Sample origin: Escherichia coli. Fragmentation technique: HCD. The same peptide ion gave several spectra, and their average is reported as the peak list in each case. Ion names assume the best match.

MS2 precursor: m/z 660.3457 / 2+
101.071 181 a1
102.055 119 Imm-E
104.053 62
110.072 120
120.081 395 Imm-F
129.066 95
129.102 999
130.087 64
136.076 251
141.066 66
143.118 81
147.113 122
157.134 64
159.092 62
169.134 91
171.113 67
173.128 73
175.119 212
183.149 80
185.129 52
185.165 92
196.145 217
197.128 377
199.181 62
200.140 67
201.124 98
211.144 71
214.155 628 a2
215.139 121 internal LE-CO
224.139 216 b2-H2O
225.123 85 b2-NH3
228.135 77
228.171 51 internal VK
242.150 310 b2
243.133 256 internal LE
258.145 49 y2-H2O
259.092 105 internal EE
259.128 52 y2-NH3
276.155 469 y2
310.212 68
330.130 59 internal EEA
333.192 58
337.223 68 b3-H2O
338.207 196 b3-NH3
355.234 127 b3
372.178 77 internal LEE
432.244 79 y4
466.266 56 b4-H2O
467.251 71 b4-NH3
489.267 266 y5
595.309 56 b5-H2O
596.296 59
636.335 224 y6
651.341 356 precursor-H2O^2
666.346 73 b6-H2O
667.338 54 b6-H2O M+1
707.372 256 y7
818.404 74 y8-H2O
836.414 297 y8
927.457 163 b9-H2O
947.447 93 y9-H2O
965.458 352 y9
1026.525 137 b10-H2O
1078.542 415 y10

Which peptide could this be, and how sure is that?
QLLEEAFGGVKE
How sure: secure